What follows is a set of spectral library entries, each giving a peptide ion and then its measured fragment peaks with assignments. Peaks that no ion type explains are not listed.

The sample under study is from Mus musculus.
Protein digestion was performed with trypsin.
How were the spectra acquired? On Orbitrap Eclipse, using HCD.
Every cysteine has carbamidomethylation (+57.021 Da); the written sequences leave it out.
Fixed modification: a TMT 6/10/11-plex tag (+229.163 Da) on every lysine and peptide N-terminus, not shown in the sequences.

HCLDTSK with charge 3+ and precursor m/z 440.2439
mz[110.071] = 233 imm H;
mz[133.043] = 329 imm C(cam);
mz[184.118] = 113 b1²⁺;
mz[230.170] = 999 intact tag;
mz[264.133] = 119 b2²⁺;
mz[339.234] = 213 a1;
mz[367.229] = 619 b1;
mz[376.276] = 343 y1;
mz[463.307] = 284 y2;
mz[499.265] = 101 a2;
mz[527.260] = 183 b2;
mz[564.355] = 151 y3;
mz[661.372] = 39 y4-H2O;
mz[679.382] = 69 y4;
mz[755.369] = 39 b4
Confidence: 0.99

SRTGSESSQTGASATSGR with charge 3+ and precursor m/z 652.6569
mz[158.092] = 238 y1-NH3;
mz[175.119] = 269 y1;
mz[230.170] = 283 intact tag;
mz[302.146] = 150 y3-NH3;
mz[319.172] = 176 y3;
mz[420.220] = 290 y4;
mz[424.227] = 220 b6²⁺;
mz[467.743] = 148 b7²⁺;
mz[491.257] = 289 y5;
mz[511.260] = 162 b8²⁺;
mz[566.283] = 150 b9-H2O²⁺;
mz[575.288] = 503 b9²⁺;
mz[578.289] = 617 y6;
mz[614.346] = 168 b4-NH3;
mz[625.812] = 162 b10²⁺;
mz[646.654] = 182 parent-H2O³⁺;
mz[646.985] = 395 parent-NH3³⁺;
mz[649.327] = 305 y7;
mz[654.323] = 455 b11²⁺;
mz[689.842] = 213 b12²⁺;
mz[701.378] = 234 b5-NH3;
mz[706.348] = 999 y8;
mz[733.358] = 168 b13²⁺;
mz[807.395] = 673 y9;
mz[830.420] = 245 b6-NH3;
mz[917.452] = 245 b7-NH3;
mz[918.431] = 164 y10-NH3;
mz[935.455] = 176 y10;
mz[1109.517] = 138 y12
Confidence: 0.99